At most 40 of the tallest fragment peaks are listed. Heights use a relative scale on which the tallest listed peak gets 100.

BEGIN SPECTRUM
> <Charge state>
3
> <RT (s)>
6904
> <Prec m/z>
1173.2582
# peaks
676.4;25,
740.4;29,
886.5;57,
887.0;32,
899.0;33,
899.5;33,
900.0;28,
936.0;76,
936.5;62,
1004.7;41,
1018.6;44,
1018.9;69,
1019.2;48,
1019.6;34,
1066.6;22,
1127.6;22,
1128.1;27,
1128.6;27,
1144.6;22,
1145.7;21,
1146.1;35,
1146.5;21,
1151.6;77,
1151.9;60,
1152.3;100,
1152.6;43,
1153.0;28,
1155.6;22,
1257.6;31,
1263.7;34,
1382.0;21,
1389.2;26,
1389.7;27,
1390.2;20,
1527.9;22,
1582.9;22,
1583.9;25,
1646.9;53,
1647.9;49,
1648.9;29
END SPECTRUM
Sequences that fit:
#1 (+304.21)-TTGIVLDSGDGVTHN(+0.98)VPIYEGYALPHAIM(+15.99)R (confidence 35%)
#2 something else (confidence 65%)
Peak identities:
* 740.4 = y6+
* 887.0 = b15++
* 936.5 = b16++
* 1004.7 = b7+
* 1066.6 = b28+++
* 1127.6 = y10-NH3+
* 1128.1 = y20++
* 1144.6 = y10+
* 1257.6 = y23++
* 1263.7 = b10+
* 1389.7 = b24++
* 1646.9 = y14+
* 1647.9 = y14+ M+1

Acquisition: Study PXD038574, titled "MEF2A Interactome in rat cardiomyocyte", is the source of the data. Origin (species): Rattus norvegicus. Sample details: strain: Sprague Dawley; material: primary neonatal cardiomyocytes; treatment: anti-Flag immunoprecipitation; medium: DMEM/F12 with 10% fetal bovine serum; mixed conditions: 3 Flag-MEF2A transfected and 3 non-transfected control IPs. Digestion of the proteins employed trypsin. The instrument in this experiment was Orbitrap Fusion; ions were fragmented by CID. Fragments were measured at unit resolution, so match them within 0.5 m/z.